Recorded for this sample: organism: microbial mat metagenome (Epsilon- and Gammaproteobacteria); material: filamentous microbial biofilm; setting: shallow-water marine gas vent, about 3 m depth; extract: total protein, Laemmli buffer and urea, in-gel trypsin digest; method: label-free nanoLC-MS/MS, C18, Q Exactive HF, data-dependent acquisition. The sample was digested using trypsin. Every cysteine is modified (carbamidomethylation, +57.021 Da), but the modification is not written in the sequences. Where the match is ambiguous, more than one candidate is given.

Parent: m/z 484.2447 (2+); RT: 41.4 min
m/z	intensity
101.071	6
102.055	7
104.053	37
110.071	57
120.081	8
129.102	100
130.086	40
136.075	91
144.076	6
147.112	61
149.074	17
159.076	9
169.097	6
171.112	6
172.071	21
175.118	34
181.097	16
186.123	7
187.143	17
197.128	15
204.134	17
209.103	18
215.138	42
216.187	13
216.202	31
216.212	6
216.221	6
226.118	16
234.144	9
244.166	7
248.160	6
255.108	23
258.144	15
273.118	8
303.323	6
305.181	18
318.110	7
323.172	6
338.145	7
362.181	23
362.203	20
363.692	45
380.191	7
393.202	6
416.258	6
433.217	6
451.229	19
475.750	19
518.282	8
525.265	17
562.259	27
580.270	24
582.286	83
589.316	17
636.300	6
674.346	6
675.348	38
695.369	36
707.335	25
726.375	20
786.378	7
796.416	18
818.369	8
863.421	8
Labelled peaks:
129.102,y_1-H2O
130.086,y_1-NH3
136.075,Imm-Y
144.076,a_2
147.112,y_1
172.071,b_2
186.123,y_2-H2O
204.134,y_2
255.108,b_3-H2O
273.118,b_3
305.181,y_3
362.203,y_4
525.265,y_5
582.286,y_6
695.369,y_7
796.416,y_8
Interpretation: NGTIGYGTGK, 0.99
Calculated monoisotopic mass: 966.4771 Da
Error: -2.3 ppm
Share of listed intensity explained: 43%
Cleavages seen: 8 of 9
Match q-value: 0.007
Precursor neutral mass: 966.475 Da
Order taken from the database: N1-G2